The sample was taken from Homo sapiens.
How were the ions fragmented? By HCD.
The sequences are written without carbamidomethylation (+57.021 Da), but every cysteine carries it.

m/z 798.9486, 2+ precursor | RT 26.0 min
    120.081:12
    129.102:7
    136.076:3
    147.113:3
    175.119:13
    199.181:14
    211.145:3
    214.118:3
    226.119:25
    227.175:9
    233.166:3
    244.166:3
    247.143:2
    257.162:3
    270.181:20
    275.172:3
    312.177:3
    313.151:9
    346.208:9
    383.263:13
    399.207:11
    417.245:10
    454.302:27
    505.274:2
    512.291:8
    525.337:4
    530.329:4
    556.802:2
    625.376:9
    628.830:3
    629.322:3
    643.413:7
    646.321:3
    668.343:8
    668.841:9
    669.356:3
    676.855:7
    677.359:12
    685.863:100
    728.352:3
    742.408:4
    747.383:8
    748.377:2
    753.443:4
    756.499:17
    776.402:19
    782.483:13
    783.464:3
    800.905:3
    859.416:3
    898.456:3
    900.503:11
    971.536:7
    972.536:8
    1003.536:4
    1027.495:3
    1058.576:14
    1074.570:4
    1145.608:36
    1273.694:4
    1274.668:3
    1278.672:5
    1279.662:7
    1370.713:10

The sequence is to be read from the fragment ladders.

Neutral precursor mass: 1595.883 Da, from m/z 798.9486 at charge 2+.

Reading the y ions from the C-terminus, with water plus a proton (19.018) as the start:
y1 175.119: +156.101 = R
y2 312.177: +137.058 = H
y3 399.207: +87.030 = S
y4 512.291: +113.084 = L/I
y5 625.376: +113.085 = L/I
y6 753.443: +128.067 = Q
y7 900.503: +147.060 = F
y8 971.536: +71.033 = A
y9 1058.576: +87.040 = S
y10 1145.608: +87.032 = S
y12 1370.713: +225.105 = a mass that would fit P + Q
Intact peptide (MH+) less the final y ion: 226.18 = maybe L/I + L/I

Combined: [gap 226.18][gap 225.105]SSAFQLLSHR. These steps give only the mass of each gap. Any L could be I.

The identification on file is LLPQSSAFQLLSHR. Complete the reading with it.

LL weighs 226.168, for the gap of 226.18.
PQ weighs 225.111, for the gap of 225.105.
Calculated mass 1595.878 Da; observed 1595.883 Da.

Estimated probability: 99%
Assignments: immonium F at 120.081, y1 at 175.119, a2 at 199.181, internal LP at 211.145, internal PQ at 226.119, b2 at 227.175, y2 at 312.177, internal PQS at 313.151, y3 at 399.207, y4 at 512.291, y5 at 625.376, y11-NH3(2+) at 628.830, y12-H2O(2+) at 676.855, y12-NH3(2+) at 677.359, y12(2+) at 685.863, y13(2+) at 742.408, y6 at 753.443, y7 at 900.503, y8 at 971.536, y8+i at 972.536, y9 at 1058.576, y10 at 1145.608, y12 at 1370.713